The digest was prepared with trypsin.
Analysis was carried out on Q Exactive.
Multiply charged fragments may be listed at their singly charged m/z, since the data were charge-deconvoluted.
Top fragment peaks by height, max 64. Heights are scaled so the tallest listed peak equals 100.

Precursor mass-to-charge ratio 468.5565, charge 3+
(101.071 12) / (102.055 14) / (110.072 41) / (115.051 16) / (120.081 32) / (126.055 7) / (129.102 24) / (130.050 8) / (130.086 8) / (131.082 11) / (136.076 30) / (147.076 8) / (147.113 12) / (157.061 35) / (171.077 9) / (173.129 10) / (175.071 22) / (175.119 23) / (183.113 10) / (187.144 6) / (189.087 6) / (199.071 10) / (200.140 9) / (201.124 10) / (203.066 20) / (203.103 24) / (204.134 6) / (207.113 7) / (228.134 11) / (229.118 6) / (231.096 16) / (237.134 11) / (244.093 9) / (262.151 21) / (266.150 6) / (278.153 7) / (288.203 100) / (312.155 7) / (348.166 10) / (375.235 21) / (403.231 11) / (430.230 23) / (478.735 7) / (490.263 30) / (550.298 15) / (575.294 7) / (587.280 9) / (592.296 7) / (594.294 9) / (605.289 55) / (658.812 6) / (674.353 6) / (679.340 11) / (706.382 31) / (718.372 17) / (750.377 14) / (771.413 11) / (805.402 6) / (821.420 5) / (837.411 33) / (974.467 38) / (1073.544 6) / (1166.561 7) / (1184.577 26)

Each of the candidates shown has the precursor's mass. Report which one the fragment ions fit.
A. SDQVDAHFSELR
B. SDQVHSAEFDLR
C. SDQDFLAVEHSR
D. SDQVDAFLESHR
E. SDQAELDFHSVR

Final answer: B, SDQVHSAEFDLR.

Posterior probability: 99%
Ions assigned:
ion	m/z
immonium Q	101.071
immonium E	102.055
immonium H	110.072
immonium F	120.081
a2	175.071
y1	175.119
b2	203.066
y2	288.203
y3	403.231
y8-H2O²⁺	478.735
y4	550.298
y10-H2O²⁺	592.296
y11²⁺	658.812
y5	679.340
y6	750.377
y7	837.411
y8	974.467
y9	1073.544
y10-NH3	1184.577